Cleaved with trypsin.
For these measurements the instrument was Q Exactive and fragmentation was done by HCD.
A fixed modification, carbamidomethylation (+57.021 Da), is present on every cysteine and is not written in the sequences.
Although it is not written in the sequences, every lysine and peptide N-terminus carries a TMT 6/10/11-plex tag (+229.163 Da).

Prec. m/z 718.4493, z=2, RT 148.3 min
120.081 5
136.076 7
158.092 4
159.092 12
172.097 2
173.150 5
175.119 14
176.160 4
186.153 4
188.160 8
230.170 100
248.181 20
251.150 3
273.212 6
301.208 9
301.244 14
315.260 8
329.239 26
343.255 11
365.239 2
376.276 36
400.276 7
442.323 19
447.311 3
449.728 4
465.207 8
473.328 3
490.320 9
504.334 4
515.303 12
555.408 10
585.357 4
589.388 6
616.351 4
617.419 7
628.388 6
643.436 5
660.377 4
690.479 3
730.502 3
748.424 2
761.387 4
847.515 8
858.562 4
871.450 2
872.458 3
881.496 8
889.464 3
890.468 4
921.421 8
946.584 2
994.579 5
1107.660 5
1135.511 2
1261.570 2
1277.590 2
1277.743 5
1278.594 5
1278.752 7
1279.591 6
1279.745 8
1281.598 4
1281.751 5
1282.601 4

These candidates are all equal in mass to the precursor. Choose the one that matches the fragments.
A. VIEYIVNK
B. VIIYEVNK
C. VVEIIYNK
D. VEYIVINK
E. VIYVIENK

B = VIIYEVNK.

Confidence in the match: very strong
Annotation:
136.076,immonium Y
230.170,whole tag
301.244,a1
329.239,b1
376.276,y1
442.323,b2
490.320,y2
555.408,b3
589.388,y3
847.515,b5
881.496,y5
946.584,b6
994.579,y6
1107.660,y7